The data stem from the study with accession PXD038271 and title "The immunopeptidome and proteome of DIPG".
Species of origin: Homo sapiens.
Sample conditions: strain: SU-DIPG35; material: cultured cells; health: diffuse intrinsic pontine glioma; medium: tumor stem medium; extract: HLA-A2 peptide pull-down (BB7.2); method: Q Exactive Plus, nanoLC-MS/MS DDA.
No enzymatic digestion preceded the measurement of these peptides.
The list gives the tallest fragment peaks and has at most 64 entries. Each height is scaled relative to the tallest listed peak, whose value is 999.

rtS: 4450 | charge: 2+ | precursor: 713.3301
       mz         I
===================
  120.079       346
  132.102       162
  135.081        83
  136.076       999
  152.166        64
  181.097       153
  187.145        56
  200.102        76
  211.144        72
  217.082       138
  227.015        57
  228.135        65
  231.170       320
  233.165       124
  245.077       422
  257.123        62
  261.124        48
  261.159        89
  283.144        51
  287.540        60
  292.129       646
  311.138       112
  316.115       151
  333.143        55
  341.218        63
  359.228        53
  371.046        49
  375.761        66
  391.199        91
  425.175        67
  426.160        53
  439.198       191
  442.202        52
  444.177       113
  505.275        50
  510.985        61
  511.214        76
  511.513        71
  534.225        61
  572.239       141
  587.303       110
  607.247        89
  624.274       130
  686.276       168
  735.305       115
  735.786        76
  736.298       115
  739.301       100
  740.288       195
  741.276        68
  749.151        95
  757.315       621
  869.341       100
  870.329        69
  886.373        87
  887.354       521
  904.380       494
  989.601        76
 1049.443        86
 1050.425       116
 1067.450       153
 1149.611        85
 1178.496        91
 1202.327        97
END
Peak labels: imm. F at 120.08 | y1 at 132.10 | imm. Y at 136.08 | int(AQ) at 200.10 | a2 at 217.08 | int(QV) at 228.14 | y2 at 231.17 | b2 at 245.08 | int(QQ) at 257.12 | int(FY-CO) at 283.14 | int(YQ) at 292.13 | int(FY) at 311.14 | b3 at 316.12 | y3-H2O at 341.22 | y3 at 359.23 | int(YQV) at 391.20 | b4-H2O at 426.16 | int(FYQ) at 439.20 | int(AQQN) at 442.20 | b4 at 444.18 | y4-NH3 at 505.28 | b5 at 572.24 | b6 at 686.28 | b7-H2O at 739.30 | b7-NH3 at 740.29 | b7 at 757.32 | b8-H2O at 886.37 | b8-NH3 at 887.35 | b8 at 904.38 | b9-H2O at 1049.44 | b9-NH3 at 1050.43 | b9 at 1067.45 | b10-NH3 at 1178.50
Ranking:
* DEAQQNAFYQVL [99%]
Elemental formula: C63H92N16O22; Matched intensity: 73%; Cleavages seen: 10 of 11; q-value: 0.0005; Measured neutral mass: 1424.646 Da; Stretches of unproven order: D1-E2